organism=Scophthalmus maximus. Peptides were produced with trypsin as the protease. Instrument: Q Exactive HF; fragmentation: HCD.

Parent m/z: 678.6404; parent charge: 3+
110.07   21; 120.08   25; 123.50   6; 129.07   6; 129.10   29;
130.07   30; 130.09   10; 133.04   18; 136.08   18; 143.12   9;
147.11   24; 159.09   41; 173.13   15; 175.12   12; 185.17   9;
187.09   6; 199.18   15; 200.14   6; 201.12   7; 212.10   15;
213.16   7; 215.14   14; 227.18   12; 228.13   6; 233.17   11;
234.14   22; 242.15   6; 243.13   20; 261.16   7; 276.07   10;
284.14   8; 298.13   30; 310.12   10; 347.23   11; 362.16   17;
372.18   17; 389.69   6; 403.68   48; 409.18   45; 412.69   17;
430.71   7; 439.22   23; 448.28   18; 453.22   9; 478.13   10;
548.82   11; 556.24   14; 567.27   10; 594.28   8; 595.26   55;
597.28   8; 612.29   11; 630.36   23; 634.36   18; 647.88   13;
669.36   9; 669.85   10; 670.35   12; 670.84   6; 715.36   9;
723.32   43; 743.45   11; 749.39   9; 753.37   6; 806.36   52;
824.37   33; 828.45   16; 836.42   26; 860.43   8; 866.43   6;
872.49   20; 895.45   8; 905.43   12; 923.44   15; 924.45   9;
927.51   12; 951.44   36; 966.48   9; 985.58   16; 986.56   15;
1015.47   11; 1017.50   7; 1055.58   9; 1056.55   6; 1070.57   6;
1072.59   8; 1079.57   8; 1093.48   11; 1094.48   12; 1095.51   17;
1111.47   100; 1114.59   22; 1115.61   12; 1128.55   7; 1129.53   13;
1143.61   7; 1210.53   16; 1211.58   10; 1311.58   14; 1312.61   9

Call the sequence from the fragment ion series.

Precursor m/z 678.6404 at 3+ works out to 2032.899 Da neutral mass.

y-ion ladder, read starting at the C-terminus, from H2O plus a proton (19.018):
y1 147.11: +128.09 = K
y2 234.14: +87.03 = S
y3 347.23: +113.09 = L/I
y4 448.28: +101.05 = T
y5 634.36: +186.08 = W
y6 749.39: +115.03 = D
y7 836.42: +87.03 = S
y8 951.44: +115.02 = D
y9 1111.47: +160.03 = C(+57.02)
y10 1210.53: +99.06 = V
y11 1311.58: +101.05 = T
MH+ - last y ion: 722.33 = residues left unassigned

b series, N-terminal end first, starting from the mass of a proton (1.007):
b? 310.12: +309.11 = residues left unassigned
b? 409.18: +99.06 = V
b? 595.26: +186.08 = W
b? 723.32: +128.06 = Q
b? 824.37: +101.05 = T
b? 923.44: +99.07 = V

Reading, N- to C-terminus: [gap 309.11]VWQTVC[Carbamidomethyl]DSDWTLSK (unresolved stretches are given as masses). I and L are not distinguished.

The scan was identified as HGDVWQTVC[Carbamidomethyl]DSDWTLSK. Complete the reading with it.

HGD weighs 309.107, for the gap of 309.11.
The whole peptide comes to 2032.895 Da, against 2032.899 measured.

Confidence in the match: 99%
Marked peaks: y1 at 147.11, y2 at 234.14, y3 at 347.23, y4 at 448.28, y5 at 634.36, y6 at 749.39, y7 at 836.42, y8 at 951.44, y9 at 1111.47, y9 2+ at 556.24, y10 at 1210.53, y11 at 1311.58, b3 at 310.12, b4 at 409.18, b5 at 595.26, b5 2+ at 298.13, b6 at 723.32, b6 2+ at 362.16, b7 at 824.37, b7 2+ at 412.69, b8 at 923.44, y1-H2O at 129.10, y1-NH3 at 130.09, b7-H2O at 806.36, b7-H2O 2+ at 403.68, b8-H2O at 905.43, b8-H2O 2+ at 453.22, a5 at 567.27, internal-TV-CO at 173.13, internal-TV at 201.12, internal-TL at 215.14, internal-C[Carbamidomethyl]D at 276.07, internal-C[Carbamidomethyl]DSD at 478.13, immonium H at 110.07, immonium C(cam) at 133.04, immonium W at 159.09